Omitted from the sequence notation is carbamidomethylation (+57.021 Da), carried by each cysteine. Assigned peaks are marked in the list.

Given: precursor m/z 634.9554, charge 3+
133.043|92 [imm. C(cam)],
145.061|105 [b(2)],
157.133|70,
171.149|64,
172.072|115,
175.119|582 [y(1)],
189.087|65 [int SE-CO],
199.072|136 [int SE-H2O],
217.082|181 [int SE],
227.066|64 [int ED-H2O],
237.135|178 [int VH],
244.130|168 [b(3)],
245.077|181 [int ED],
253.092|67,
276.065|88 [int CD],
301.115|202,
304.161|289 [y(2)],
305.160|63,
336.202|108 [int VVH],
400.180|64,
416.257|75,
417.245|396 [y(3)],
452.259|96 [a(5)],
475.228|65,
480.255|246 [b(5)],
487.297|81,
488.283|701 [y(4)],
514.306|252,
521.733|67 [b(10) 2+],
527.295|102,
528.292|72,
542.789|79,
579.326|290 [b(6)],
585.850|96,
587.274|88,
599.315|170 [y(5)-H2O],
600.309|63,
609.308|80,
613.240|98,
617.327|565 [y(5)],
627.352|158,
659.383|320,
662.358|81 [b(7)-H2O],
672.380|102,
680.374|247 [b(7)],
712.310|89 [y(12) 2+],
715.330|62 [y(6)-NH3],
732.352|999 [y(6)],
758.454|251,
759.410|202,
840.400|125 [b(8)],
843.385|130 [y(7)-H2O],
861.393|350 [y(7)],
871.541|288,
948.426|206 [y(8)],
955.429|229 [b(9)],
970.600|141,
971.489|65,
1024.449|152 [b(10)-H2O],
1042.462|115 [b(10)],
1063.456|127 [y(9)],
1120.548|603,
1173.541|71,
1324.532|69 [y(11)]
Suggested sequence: SGVVHVTCDSEDEAIER
Match confidence: 0.99
Elemental formula: C76H123N23O32S; Matched intensity: 66%; Cleavages seen: 14 of 16; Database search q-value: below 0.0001; From protein: Propionyl-CoA carboxylase beta chain 6 (PCCase) (Propanoyl-CoA:carbon dioxide ligase) (pccB, Q0RE10); Position in protein: 184-200; Protein's organism: Frankia alni; Precursor neutral mass: 1901.844 Da; Stretches of unproven order: S1-G2, V4-H5
Apparently also in the isolation window: NGEVLVGEVAKR (2+), giving b(2) 172.07, b(3) 301.12, b(4) 400.18, y(6) 659.38, y(7) 758.45, y(8) 871.54, y(9) 970.60

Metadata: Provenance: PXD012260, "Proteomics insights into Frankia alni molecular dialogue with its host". The material is from Frankia alni ACN14a. Sample details: strain: ACN14a. The proteins underwent trypsin digestion. Instrument for these spectra: Q Exactive.